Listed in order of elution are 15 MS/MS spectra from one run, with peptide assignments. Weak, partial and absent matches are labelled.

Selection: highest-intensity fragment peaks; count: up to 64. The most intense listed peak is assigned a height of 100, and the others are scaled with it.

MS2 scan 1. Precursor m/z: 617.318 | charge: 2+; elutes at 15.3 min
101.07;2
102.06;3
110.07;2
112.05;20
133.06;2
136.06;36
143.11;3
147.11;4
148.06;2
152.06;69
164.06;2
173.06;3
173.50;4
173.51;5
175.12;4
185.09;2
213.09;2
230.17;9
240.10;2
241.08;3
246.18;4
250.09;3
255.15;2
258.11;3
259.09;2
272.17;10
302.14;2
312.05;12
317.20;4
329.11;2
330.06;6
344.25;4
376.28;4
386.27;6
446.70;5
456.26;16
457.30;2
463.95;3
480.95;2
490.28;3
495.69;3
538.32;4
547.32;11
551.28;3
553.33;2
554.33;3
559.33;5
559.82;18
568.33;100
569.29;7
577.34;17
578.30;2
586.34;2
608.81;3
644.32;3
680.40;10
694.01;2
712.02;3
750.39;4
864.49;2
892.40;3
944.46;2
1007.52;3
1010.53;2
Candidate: [TMT6plex]-RPQS[Phospho]PSPR
Confidence in the match: near certain
Alternatives: none found
PTMs: a TMT 6/10/11-plex tag on the N-terminus and phosphorylation on S4
Protein's organism: Homo sapiens
Marked peaks: 568.33 [precursor-H3PO4++]; 456.26 [y4+]; 680.40 [b4-H3PO4+]; 272.17 [y2+]; 230.17 [intact tag]; 386.27 [b1+]; 175.12 [y1+]; 750.39 [y7-H3PO4+]; 608.81 [precursor-NH3++]; 864.49 [b6-H3PO4+]; 255.15 [y2-NH3+]; 101.07 [imm. Q]; 944.46 [b6-H2O+]

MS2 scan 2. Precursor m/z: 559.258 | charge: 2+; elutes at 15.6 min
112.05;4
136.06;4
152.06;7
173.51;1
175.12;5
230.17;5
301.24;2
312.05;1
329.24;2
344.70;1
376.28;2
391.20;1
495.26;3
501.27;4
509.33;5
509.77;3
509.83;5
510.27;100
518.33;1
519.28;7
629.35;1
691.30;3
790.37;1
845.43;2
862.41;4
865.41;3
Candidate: [TMT6plex]-VSSGS[Phospho]SER
Confidence in the match: long shot
Alternatives: [TMT6plex]-VS[Phospho]SGSSER (long shot); [TMT6plex]-VSS[Phospho]GSSER (long shot)
The fragments leave the site open.
Protein's organism: Homo sapiens
Marked peaks (best match): 510.27 [precursor-H3PO4++]; 230.17 [intact tag]; 175.12 [y1+]; 691.30 [y7-H3PO4+]; 329.24 [b1+]; 845.43 [b7-H3PO4+]; 301.24 [a1+]; 629.35 [b5-H3PO4+]; 391.20 [y3+]

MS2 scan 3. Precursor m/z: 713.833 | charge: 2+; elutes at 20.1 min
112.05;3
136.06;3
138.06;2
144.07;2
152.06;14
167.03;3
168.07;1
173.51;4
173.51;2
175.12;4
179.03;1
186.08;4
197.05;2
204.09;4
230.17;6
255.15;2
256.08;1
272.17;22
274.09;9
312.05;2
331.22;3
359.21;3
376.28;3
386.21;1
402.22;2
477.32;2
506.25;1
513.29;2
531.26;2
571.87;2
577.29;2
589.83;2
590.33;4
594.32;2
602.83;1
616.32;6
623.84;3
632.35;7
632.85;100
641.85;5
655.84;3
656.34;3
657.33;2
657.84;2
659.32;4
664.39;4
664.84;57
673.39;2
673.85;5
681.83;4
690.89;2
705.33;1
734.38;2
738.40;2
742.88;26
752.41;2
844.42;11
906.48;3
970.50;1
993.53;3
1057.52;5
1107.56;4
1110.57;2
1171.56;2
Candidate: [TMT6plex]-EM[Oxidation]APQSVS[Phospho]PR
Confidence in the match: likely
Alternatives: [TMT6plex]-EM[Oxidation]APQS[Phospho]VSPR (long shot)
The fragments leave the site open.
Protein's organism: Homo sapiens
Marked peaks (best match): 664.84 [precursor-H3PO4++]; 272.17 [y2+]; 230.17 [intact tag]; 1057.52 [b8-H3PO4+]; 175.12 [y1+]; 681.83 [precursor-CH4SO++]; 359.21 [b1+]; 331.22 [a1+]; 255.15 [y2-NH3+]; 513.29 [b3-CH4SO+]; 752.41 [y7-H3PO4+]; 577.29 [b3+]; 738.40 [b5-CH4SO+]; 705.33 [precursor-NH3++]; 506.25 [b2+]

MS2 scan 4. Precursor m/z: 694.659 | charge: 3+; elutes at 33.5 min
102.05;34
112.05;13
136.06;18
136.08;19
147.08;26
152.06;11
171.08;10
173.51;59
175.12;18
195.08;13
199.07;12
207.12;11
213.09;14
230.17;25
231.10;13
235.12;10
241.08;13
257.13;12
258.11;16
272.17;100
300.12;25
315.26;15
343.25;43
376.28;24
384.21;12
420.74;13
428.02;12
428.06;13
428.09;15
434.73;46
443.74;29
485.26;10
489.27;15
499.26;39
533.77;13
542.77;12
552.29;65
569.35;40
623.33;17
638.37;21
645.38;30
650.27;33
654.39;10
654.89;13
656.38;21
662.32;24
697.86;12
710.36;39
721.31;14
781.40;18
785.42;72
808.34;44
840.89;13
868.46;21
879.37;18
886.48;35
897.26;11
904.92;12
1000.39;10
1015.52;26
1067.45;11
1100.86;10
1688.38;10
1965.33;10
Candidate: [TMT6plex]-IPESETESTASAPNS[Phospho]PR
Confidence in the match: near certain
Alternatives: none found
PTMs: a TMT 6/10/11-plex tag on the N-terminus and phosphorylation on S15
Protein's organism: Homo sapiens
Marked peaks: 272.17 [y2+]; 785.42 [b5+]; 552.29 [y5-H3PO4+]; 808.34 [y7+]; 343.25 [b1+]; 569.35 [b3+]; 710.36 [y7-H3PO4+]; 886.48 [b6+]; 102.05 [imm. E]; 650.27 [y5+]; 1015.52 [b7+]; 230.17 [intact tag]; 868.46 [b6-H2O+]; 656.38 [b4+]; 638.37 [b4-H2O+]; 879.37 [y8+]; 781.40 [y8-H3PO4+]; 175.12 [y1+]; 623.33 [y6-H3PO4+]; 315.26 [a1+]; 721.31 [y6+]; 213.09 [int ET-H2O]; 231.10 [int ET]; 1067.45 [y10+]

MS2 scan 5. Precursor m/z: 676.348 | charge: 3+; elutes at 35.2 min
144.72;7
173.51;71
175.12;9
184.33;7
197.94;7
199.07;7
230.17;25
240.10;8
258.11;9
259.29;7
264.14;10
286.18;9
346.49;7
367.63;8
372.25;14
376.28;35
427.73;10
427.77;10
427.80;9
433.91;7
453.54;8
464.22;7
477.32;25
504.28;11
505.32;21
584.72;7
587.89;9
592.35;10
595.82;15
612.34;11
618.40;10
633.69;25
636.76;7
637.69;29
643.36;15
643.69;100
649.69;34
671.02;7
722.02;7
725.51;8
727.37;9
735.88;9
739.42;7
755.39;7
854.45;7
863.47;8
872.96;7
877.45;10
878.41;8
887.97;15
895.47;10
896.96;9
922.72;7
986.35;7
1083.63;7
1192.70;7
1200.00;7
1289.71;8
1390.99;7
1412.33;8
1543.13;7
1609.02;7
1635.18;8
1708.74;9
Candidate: [TMT6plex]-K[TMT6plex]SS[Phospho]TSGSDFDTK[TMT6plex]
Confidence in the match: likely
Alternatives: [TMT6plex]-K[TMT6plex]S[Phospho]STSGSDFDTK[TMT6plex] (long shot)
The fragments leave the site open.
Protein's organism: Homo sapiens
Marked peaks (best match): 643.69 [precursor-H3PO4+++]; 376.28 [y1+]; 230.17 [intact tag]; 477.32 [y2+]; 595.82 [b8-H3PO4++]; 372.25 [b3-H3PO4++]; 427.73 [y5++]; 592.35 [y3+]; 854.45 [y5+]; 739.42 [y4+]

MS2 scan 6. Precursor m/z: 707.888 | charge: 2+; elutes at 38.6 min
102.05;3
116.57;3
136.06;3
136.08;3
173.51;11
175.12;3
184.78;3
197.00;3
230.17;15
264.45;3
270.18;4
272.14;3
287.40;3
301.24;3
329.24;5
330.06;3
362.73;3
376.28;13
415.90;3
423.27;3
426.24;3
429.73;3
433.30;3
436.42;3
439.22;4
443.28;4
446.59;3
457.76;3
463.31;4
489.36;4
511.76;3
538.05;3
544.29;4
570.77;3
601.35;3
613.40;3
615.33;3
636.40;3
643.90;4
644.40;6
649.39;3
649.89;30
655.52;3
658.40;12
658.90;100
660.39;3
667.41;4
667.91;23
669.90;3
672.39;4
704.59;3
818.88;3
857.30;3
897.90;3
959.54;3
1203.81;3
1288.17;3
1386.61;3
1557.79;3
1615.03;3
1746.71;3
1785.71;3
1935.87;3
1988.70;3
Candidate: [TMT6plex]-VNASAS[Phospho]SLK[TMT6plex]
Confidence in the match: toss-up
Alternatives: [TMT6plex]-VNASASS[Phospho]LK[TMT6plex] (toss-up)
The fragments leave the site open.
Protein's organism: Homo sapiens
Marked peaks (best match): 658.90 [precursor-H3PO4++]; 230.17 [intact tag]; 376.28 [y1+]; 644.40 [a5+]; 329.24 [b1+]; 672.39 [b5+]; 443.28 [b2+]; 489.36 [y2+]; 601.35 [b4+]; 301.24 [a1+]

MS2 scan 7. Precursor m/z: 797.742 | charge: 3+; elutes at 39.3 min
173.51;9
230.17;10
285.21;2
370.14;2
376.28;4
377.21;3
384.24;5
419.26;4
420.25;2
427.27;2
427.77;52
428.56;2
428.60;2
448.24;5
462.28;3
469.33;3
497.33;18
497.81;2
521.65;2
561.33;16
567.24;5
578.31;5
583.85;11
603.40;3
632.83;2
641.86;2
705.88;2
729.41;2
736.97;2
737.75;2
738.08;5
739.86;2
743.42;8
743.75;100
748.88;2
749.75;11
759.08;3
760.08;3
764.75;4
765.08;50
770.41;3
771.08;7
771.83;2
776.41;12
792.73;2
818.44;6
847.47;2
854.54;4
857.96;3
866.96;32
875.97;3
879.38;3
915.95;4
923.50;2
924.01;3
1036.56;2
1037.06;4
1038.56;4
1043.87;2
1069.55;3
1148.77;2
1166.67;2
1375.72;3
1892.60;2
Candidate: [TMT6plex]-M[Oxidation]ALPPQEDATAS[Phospho]PPRQK[TMT6plex]
Confidence in the match: near certain
Alternatives: none found
PTMs: a TMT 6/10/11-plex tag on the N-terminus, oxidation on M1, phosphorylation on S12 and a TMT 6/10/11-plex tag on K17
Protein's organism: Homo sapiens
Marked peaks: 427.77 [y5++]; 765.08 [precursor-H3PO4+++]; 866.96 [y14-H3PO4++]; 497.33 [b3-CH4SO+]; 561.33 [b3+]; 776.41 [precursor-CH4SO+++]; 583.85 [y9-H3PO4++]; 230.17 [intact tag]; 818.44 [y13-H3PO4++]; 448.24 [b2+]; 384.24 [b2-CH4SO+]; 567.24 [int PPQED]; 915.95 [y14++]; 376.28 [y1+]; 854.54 [y5+]; 419.26 [y5-NH3++]; 924.01 [y15-H3PO4++ 13C]; 377.21 [b1+]; 462.28 [y6-H3PO4++]; 923.50 [y15-H3PO4++]; 632.83 [y9++]; 420.25 [a2+]; 497.81 [y7-H3PO4++]; 705.88 [y11-H3PO4++]

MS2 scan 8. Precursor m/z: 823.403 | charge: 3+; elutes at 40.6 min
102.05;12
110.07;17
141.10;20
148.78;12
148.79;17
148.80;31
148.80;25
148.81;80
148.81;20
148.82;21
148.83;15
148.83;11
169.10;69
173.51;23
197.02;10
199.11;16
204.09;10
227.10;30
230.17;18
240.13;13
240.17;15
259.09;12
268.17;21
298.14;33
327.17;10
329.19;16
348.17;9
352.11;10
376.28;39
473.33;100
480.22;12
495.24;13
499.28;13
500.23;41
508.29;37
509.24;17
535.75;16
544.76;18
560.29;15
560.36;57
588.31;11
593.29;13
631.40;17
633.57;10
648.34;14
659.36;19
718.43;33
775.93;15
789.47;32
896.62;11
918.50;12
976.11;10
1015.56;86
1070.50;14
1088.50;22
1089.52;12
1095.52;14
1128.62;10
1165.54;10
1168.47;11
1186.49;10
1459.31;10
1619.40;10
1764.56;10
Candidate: [TMT6plex]-AETS[Phospho]EGSGSAPAVPEASASPK[TMT6plex]
Confidence in the match: toss-up
Alternatives: [TMT6plex]-AET[Phospho]SEGSGSAPAVPEASASPK[TMT6plex] (long shot); [TMT6plex]-AETSEGS[Phospho]GSAPAVPEASASPK[TMT6plex] (long shot)
The fragments leave the site open.
Protein's organism: Homo sapiens
Marked peaks (best match): 473.33 [y2+]; 1015.56 [y8+]; 560.36 [y3+]; 376.28 [y1+]; 508.29 [y8++]; 298.14 [int PEA]; 718.43 [y5+]; 789.47 [y6+]; 1088.50 [b10-H3PO4+]; 268.17 [int PAV]; 230.17 [intact tag]; 631.40 [y4+]; 499.28 [y8-H2O++]; 240.13 [int APA]; 102.05 [imm. E]; 918.50 [y7+]; 1168.47 [b10-H2O+]; 1186.49 [b10+]; 327.17 [int SAPA]

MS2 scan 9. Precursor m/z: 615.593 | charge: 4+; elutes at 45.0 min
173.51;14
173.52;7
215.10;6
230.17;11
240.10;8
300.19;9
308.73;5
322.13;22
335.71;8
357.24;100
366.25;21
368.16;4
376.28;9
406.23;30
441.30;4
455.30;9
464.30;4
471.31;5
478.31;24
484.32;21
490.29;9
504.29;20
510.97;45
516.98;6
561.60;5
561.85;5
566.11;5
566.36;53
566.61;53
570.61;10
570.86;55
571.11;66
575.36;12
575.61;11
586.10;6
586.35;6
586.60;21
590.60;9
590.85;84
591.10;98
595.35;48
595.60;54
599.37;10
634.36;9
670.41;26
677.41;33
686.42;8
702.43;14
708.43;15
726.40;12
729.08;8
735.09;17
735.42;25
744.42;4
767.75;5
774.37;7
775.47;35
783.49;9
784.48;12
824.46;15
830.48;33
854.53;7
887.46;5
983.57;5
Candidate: [TMT6plex]-IQQAIENVDFS[Phospho]TAK[TMT6plex]K[TMT6plex]
Confidence in the match: toss-up
Alternatives: [TMT6plex]-IQQAIENVDFST[Phospho]AK[TMT6plex]K[TMT6plex] (long shot)
The fragments leave the site open.
Protein's organism: Homo sapiens
Marked peaks (best match): 591.10 [precursor-H3PO4++++]; 670.41 [b4+]; 230.17 [intact tag]; 599.37 [b3+]; 376.28 [y1+]; 783.49 [b5+]; 471.31 [b2+]

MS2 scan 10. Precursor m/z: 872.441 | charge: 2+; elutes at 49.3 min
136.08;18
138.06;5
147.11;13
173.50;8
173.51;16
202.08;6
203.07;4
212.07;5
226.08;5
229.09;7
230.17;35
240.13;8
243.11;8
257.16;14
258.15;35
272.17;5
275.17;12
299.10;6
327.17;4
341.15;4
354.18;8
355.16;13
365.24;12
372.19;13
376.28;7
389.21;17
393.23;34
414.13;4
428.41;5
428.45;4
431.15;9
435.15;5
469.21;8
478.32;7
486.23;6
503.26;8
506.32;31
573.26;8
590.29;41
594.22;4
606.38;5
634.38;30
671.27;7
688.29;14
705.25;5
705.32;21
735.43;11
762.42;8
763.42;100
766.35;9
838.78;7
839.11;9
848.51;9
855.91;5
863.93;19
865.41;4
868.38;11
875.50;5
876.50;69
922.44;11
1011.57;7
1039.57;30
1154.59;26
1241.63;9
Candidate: [TMT6plex]-DGTSDFFLDGALTR
Confidence in the match: toss-up
Alternatives: none found
Marked peaks: 590.29 [b4+]; 230.17 [intact tag]; 1039.57 [y9+]; 1154.59 [y10+]; 705.32 [b5+]; 863.93 [precursor-NH3++]; 1241.63 [y11+]; 503.26 [b3+]

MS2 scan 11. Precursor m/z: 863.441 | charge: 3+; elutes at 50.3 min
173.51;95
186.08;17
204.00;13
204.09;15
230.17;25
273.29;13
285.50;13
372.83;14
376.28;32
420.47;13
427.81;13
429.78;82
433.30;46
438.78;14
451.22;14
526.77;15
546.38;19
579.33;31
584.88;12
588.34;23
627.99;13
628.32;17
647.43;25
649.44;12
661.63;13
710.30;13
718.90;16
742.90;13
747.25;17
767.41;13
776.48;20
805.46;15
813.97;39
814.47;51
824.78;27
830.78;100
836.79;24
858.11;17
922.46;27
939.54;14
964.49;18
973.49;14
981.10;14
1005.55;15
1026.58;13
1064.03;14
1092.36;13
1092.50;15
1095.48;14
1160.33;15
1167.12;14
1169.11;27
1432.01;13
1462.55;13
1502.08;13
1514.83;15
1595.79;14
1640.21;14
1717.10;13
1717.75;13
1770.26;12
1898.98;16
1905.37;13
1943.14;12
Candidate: [TMT6plex]-TTK[TMT6plex]S[Phospho]PSDSGYSYETIGK[TMT6plex]
Confidence in the match: likely
Alternatives: [TMT6plex]-T[Phospho]TK[TMT6plex]SPSDSGYSYETIGK[TMT6plex] (long shot); [TMT6plex]-TTK[TMT6plex]SPS[Phospho]DSGYSYETIGK[TMT6plex] (long shot)
The fragments leave the site open.
Protein's organism: Homo sapiens
Marked peaks (best match): 830.78 [precursor-H3PO4+++]; 429.78 [b4-H3PO4++]; 433.30 [y2+]; 376.28 [y1+]; 579.33 [b7-H3PO4++]; 922.46 [b13-H3PO4++]; 230.17 [intact tag]; 647.43 [y4+]; 776.48 [y5+]; 546.38 [y3+]; 628.32 [b7++]; 939.54 [y6+]; 1026.58 [y7+]

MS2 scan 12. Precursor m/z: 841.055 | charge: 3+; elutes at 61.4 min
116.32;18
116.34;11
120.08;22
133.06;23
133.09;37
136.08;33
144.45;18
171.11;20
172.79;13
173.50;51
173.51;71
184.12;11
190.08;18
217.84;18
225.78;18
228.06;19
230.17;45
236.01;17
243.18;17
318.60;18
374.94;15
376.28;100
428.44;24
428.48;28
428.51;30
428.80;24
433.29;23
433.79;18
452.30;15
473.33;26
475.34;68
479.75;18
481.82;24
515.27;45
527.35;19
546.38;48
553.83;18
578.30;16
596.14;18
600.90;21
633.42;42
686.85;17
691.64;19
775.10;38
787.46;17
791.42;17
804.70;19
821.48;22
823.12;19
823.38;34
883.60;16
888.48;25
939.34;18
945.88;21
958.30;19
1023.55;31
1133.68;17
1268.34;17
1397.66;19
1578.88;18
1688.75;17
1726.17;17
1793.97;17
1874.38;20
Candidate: [TMT6plex]-ESS[Phospho]PLYS[Phospho]PTFSDSTSAVK[TMT6plex]
Confidence in the match: likely
Alternatives: [TMT6plex]-ES[Phospho]SPLYS[Phospho]PTFSDSTSAVK[TMT6plex] (long shot)
The fragments leave the site open.
Protein's organism: Homo sapiens
Marked peaks (best match): 376.28 [y1+]; 475.34 [y2+]; 546.38 [y3+]; 515.27 [b3-H3PO4+]; 230.17 [intact tag]; 633.42 [y4+]; 823.38 [b5+]; 136.08 [imm. Y]; 1023.55 [y8+]; 120.08 [imm. F]

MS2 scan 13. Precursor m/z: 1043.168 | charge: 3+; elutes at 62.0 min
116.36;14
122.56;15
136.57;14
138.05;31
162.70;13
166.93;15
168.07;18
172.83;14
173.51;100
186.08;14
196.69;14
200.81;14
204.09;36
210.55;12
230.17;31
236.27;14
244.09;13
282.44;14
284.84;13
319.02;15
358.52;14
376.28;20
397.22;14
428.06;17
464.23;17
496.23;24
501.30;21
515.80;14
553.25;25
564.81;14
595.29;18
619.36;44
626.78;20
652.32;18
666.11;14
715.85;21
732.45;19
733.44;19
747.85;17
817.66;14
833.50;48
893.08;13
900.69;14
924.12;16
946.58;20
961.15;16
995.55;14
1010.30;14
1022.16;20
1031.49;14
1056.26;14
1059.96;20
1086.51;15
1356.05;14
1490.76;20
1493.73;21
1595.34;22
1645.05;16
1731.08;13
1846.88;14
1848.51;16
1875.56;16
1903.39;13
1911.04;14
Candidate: [TMT6plex]-RDNM[Oxidation]NDNFLEGEEENELTLNEK[TMT6plex]
Confidence in the match: very likely
Alternatives: none found
PTMs: a TMT 6/10/11-plex tag on the N-terminus, oxidation on M4 and a TMT 6/10/11-plex tag on K22
Protein's organism: Homo sapiens
Marked peaks: 833.50 [y5+]; 619.36 [y3+]; 230.17 [intact tag]; 553.25 [b7++]; 496.23 [b6++]; 501.30 [b2+]; 626.78 [b8++]; 946.58 [y6+]; 376.28 [y1+]; 732.45 [y4+]; 747.85 [b10++]

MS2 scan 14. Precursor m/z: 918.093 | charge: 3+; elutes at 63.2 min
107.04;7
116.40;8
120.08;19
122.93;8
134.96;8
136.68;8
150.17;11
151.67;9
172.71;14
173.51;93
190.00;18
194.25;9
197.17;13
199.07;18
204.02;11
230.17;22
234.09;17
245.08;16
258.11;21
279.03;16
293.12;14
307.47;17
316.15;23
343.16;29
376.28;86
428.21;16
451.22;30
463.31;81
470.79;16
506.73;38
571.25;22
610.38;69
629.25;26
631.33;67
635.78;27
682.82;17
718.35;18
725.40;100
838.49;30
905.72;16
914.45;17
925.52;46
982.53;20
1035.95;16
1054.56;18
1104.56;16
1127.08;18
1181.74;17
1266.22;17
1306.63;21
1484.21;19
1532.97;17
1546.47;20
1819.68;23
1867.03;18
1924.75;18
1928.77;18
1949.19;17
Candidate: [TMT6plex]-GQESSS[Phospho]DQEQVDVESIDFSK[TMT6plex]
Confidence in the match: likely
Alternatives: [TMT6plex]-GQESS[Phospho]SDQEQVDVESIDFSK[TMT6plex] (long shot)
The fragments leave the site open.
Protein's organism: Homo sapiens
Marked peaks (best match): 725.40 [y4+]; 376.28 [y1+]; 463.31 [y2+]; 610.38 [y3+]; 631.33 [b4+]; 925.52 [y6+]; 838.49 [y5+]; 343.16 [int QVD]; 316.15 [int VES]; 230.17 [intact tag]; 120.08 [imm. F]; 718.35 [b5+]; 1054.56 [y7+]

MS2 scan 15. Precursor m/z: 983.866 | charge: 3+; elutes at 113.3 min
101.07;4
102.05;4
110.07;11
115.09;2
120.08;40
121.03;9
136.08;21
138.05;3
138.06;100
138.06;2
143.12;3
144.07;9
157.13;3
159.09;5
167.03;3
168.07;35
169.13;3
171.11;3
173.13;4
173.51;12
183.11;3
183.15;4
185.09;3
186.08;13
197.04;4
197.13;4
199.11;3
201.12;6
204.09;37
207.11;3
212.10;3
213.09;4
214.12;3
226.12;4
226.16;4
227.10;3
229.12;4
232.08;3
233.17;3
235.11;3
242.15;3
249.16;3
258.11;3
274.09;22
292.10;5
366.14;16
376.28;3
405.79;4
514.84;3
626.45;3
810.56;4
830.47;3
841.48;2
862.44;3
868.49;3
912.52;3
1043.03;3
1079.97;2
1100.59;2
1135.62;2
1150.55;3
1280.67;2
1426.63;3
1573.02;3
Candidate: [TMT6plex]-LLGILAFFNM[Oxidation]QLLSSS[Phospho]VGIEDK[TMT6plex]
Confidence in the match: long shot
Alternatives: [TMT6plex]-LLGILAFFNM[Oxidation]QLLSS[Phospho]SVGIEDK[TMT6plex] (long shot); [TMT6plex]-LLGILAFFNM[Oxidation]QLLS[Phospho]SSVGIEDK[TMT6plex] (long shot)
The fragments leave the site open.
Marked peaks (best match): 120.08 [imm. F]; 102.05 [imm. E]; 101.07 [imm. Q]; 810.56 [b6+]; 626.45 [b4+]; 376.28 [y1+]

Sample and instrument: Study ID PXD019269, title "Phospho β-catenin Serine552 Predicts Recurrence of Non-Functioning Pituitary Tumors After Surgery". Material from Homo sapiens was analysed. Recorded for this sample: material: pituitary tumour tissue; clinical group: non-functioning pituitary tumour; extract: TiO2 phosphopeptide enrichment; tmt channels: non-invasive/non-recurrent (126), invasive (127, 129), recurrent (130); fraction: bRPLC fraction 6. Protease for the digest: trypsin. Instrument: LTQ Orbitrap, HCD.